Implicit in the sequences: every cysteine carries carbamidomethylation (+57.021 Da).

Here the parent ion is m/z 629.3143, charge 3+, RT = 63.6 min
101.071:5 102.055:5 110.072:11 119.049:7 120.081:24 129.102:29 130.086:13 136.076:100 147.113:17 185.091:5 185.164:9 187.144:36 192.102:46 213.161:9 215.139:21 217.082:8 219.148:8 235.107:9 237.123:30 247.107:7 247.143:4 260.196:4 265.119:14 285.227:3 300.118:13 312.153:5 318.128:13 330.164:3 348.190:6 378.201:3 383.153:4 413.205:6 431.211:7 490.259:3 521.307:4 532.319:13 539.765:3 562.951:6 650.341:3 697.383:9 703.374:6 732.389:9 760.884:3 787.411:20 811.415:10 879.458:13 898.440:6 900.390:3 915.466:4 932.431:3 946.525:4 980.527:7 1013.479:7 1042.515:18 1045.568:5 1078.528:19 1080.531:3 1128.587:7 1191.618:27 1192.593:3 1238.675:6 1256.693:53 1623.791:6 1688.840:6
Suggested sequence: YTTDTIIYQHEFNLK
Probability: 99%
Bond coverage: 11 of 14
Protein match: GH18077p (Dmel\CG6614, Q9VKG0)
Organism: Drosophila melanogaster
Stretches of unproven order: Y1-T2, T5-I6, F12-N13
Peak identities:
imm Q	101.071
imm E	102.055
imm H	110.072
imm F	120.081
y1-H2O	129.102
y1-NH3	130.086
imm Y	136.076
y1	147.113
internal TI-CO	187.144
internal TI	215.139
internal TD	217.082
a2	237.123
b2-H2O	247.107
y2	260.196
b2	265.119
internal TTD-H2O	300.118
internal DTI-H2O	312.153
internal TTD	318.128
internal DTI	330.164
internal TDTI	431.211
y4	521.307
y8^2	539.765
y5	650.341
y11^2	703.374
y12^2	760.884
y6	787.411
y13^2	811.415
y7-NH3	898.440
y7	915.466
y8	1078.528
y9	1191.618

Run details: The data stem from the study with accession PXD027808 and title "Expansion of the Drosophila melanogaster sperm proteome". The sample is from Drosophila melanogaster. Conditions of this sample: strain: w1118; material: sperm from seminal vesicles; time: 7 days old; medium: cornmeal medium. Enzymatic digestion was performed using trypsin. Instrument used: Q Exactive.